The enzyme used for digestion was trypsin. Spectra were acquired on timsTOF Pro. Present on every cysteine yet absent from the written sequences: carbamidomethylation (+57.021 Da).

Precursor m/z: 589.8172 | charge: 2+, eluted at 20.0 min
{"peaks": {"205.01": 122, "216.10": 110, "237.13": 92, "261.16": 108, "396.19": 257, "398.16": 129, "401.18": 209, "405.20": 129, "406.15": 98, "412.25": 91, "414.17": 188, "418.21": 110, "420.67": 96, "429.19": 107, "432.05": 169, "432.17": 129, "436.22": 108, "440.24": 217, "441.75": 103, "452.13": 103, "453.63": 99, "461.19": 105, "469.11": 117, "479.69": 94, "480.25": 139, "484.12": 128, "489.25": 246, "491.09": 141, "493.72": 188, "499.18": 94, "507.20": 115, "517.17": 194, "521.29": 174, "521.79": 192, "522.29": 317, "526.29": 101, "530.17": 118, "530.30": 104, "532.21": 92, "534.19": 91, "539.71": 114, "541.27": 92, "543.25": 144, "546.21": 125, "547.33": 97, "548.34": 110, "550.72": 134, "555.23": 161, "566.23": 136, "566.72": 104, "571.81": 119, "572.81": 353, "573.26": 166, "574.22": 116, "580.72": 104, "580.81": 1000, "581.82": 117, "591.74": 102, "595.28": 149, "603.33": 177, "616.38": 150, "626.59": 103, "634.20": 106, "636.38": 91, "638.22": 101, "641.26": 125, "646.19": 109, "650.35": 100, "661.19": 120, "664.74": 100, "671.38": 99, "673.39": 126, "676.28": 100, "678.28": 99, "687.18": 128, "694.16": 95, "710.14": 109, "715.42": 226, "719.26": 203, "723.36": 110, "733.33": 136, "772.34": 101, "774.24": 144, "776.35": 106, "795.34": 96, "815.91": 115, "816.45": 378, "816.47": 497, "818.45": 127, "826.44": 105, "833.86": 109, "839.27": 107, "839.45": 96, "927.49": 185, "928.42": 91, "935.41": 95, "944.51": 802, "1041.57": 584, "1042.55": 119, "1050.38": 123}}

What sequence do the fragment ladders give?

The precursor at m/z 589.8172 with charge 2+ has a neutral mass of 1177.620 Da.

Reading the y ions from the C-terminus, with water plus a proton (19.018) as the start:
y ion 418.21: +399.19 = a gap, not read here
y ion 489.25: +71.04 = A
y ion 715.42: +226.17 = a mass that would fit L/I + L/I
y ion 816.47: +101.05 = T
y ion 944.51: +128.04 = Q
y ion 1041.57: +97.06 = P
Delta mass, final y ion to intact peptide (MH+): 137.06 = H

These singly charged ions give only part of the sequence: HPQT<226.17>A<399.19>.

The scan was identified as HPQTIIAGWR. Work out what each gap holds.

II weighs 226.168, for the gap of 226.17.
GWR weighs 399.202, for the gap of 399.19.
Its calculated mass is 1177.636 Da, and the precursor gives 1177.620.

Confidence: 99%
Fragment matches:
| m/z | ion |
|---|---|
| 418.21 | y3 |
| 489.25 | y4 |
| 521.29 | y9++ |
| 521.79 | y9++ isotope |
| 580.81 | precursor-H2O++ |
| 715.42 | y6 |
| 816.47 | y7 |
| 818.45 | b8 |
| 927.49 | y8-NH3 |
| 944.51 | y8 |
| 1041.57 | y9 |